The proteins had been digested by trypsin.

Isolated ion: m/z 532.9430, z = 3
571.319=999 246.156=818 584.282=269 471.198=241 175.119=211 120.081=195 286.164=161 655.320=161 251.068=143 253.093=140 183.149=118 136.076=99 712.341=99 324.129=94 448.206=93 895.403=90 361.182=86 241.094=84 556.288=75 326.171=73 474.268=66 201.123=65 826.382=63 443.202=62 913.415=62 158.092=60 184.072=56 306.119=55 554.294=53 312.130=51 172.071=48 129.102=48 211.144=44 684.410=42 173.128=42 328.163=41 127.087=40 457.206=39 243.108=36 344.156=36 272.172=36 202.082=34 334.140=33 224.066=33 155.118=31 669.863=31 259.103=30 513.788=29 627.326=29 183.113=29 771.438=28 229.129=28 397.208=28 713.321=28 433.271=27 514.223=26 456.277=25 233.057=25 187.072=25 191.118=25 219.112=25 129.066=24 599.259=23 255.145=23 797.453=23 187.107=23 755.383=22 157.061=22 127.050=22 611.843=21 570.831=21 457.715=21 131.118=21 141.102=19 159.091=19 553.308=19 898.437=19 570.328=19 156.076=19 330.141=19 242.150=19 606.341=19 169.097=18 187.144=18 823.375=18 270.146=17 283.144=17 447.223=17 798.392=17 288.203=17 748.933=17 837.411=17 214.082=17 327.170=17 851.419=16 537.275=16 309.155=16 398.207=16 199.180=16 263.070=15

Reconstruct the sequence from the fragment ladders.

In neutral form, the 3+ precursor at m/z 532.9430 has a mass of 1595.807 Da.

y series, read from the C-terminus, starting from water plus a proton (19.018):
y1 175.119: +156.101 = R
y2 246.156: +71.037 = A
y3 361.182: +115.026 = D
y4 474.268: +113.086 = L/I
y5 571.319: +97.051 = P
y7 771.438: +200.119 = a mass that would fit L/I + S, or T + V
What is left from the last y ion to MH+: 825.38 = an unresolved gap

b fragments, read from the N-terminus, starting with one proton (1.007):
b2 253.093: +252.086 = a mass that would fit D + H
b3 324.129: +71.036 = A
b4 471.198: +147.069 = F
b5 584.282: +113.084 = L/I
b6 655.320: +71.038 = A
b7 712.341: +57.021 = G
b8 826.382: +114.041 = N
b9 913.415: +87.033 = S

Between the cleavages of b 913.415 and y 571.319, by the precursor mass: 113.09 = L/I

So far the sequence reads <gap 252.086>AFLAGNSLPLDAR, with masses in place of the unread parts. L is written for L/I.

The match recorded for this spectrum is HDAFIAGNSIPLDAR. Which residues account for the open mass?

252.086 = HD (calculated 252.086)
Whole peptide: calculated 1595.806 Da, measured 1595.807.

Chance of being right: 99%
Peak annotations:
m/z 120.081: immonium F
m/z 127.050: b2²⁺
m/z 129.066: int AG
m/z 158.092: y1-NH3
m/z 172.071: int GN
m/z 173.128: int SI-CO
m/z 175.119: y1
m/z 183.113: int SI-H2O
m/z 183.149: int IP-CO
m/z 184.072: int NS-H2O
m/z 187.072: int DA
m/z 191.118: int AF-CO
m/z 201.123: int SI
m/z 202.082: int NS
m/z 211.144: int IP
m/z 219.112: int AF
m/z 229.129: y2-NH3
m/z 241.094: int GNS-H2O
m/z 242.150: int IAG
m/z 243.108: int AGN
m/z 246.156: y2
m/z 253.093: b2
m/z 259.103: int GNS
m/z 286.164: y5²⁺
m/z 306.119: b3-H2O
m/z 324.129: b3
m/z 326.171: int PLD
m/z 328.163: b6²⁺
m/z 330.141: int AGNS
m/z 334.140: int DAF
m/z 344.156: y3-NH3
m/z 361.182: y3
m/z 397.208: int PLDA
m/z 443.202: a4
m/z 447.223: int DAFI
m/z 448.206: b9-H2O²⁺
m/z 457.206: b9²⁺
m/z 471.198: b4
m/z 474.268: y4
m/z 553.308: y5-H2O
m/z 554.294: y5-NH3
m/z 556.288: a5
m/z 571.319: y5
m/z 584.282: b5
m/z 627.326: a6
m/z 655.320: b6
m/z 712.341: b7
m/z 771.438: y7
m/z 798.392: a8
m/z 826.382: b8
m/z 895.403: b9-H2O
m/z 913.415: b9